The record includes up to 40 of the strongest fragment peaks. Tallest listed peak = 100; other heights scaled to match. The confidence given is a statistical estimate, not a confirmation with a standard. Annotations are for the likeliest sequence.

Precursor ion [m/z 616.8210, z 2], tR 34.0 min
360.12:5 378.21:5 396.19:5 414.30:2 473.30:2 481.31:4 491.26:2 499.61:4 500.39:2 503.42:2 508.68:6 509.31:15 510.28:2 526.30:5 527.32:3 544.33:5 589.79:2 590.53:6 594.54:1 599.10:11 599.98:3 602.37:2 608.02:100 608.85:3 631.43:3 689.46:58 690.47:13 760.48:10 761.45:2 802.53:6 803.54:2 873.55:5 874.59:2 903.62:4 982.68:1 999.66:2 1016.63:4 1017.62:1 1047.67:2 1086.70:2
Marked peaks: 689.46 y(6), 802.53 y(7), 903.62 y(8), 544.33 b(6), 526.30 b(6)-H2O, 608.02 parent-H2O++, 690.47 y(6) M+1, 803.54 y(7) M+1
Suggested sequence: QGGSTIPMQVSK
Estimated confidence: near certain, 99%
Also possible: nothing close
Mods: none; Molecular formula: C51H89N15O18S; Theoretical neutral mass: 1231.6231 Da; Explained intensity: 62%; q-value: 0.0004; Observed mass: 1231.627 Da; Order not shown by the fragments: Q1-S4, P7-K12

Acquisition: The sample originates from Clostridioides difficile 050-P50-2011. Experimental condition: material: cells (cytoplasmic proteome); genotype: wild type; treatment: high iron; dose: 15 µM iron; time: exponential growth phase; medium: Clostridium difficile minimal medium (CDMM). Enzyme: trypsin. Data were collected with CID fragmentation on LTQ Orbitrap Elite. The fragment scans are low resolution (about ±0.5 m/z).